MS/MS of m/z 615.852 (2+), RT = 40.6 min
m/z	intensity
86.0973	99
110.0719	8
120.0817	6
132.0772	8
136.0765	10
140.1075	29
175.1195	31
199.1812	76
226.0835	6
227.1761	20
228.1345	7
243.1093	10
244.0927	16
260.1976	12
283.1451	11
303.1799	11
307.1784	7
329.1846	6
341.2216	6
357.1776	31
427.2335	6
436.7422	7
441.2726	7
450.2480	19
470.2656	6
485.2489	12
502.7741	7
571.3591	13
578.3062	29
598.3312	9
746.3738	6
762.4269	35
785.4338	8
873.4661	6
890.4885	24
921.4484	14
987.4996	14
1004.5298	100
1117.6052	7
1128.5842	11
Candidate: IINQK(prop)QFQR
Confidence: 90%
Modified residues: propionylation on K5
Intensity explained: 68%
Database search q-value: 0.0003
Ion assignments:
| m/z | ion |
|---|---|
| 175.1195 | y1 +R |
| 303.1799 | y2 +Q |
| 450.2480 | y3 +F |
| 578.3062 | y4 +Q |
| 762.4269 | y5 +K(prop) |
| 890.4885 | y6 +Q |
| 1004.5298 | y7 +N |
| 502.7741 | y7^2 |
| 1117.6052 | y8 +I |
| 227.1761 | b2 +II |
| 341.2216 | b3 +N |
| 873.4661 | y6-17 |
| 987.4996 | y7-17 |
| 199.1812 | a2 |
| 228.1345 | internal IN |
| 243.1093 | internal NQ |
| 427.2335 | internal NQK(prop) |
| 86.0973 | Imm-L/I |
| 120.0817 | Imm-F |

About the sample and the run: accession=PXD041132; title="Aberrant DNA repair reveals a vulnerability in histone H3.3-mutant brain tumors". The material is from Homo sapiens. Proteins were cut into peptides with trypsin. Acquisition: HCD on Q Exactive HF.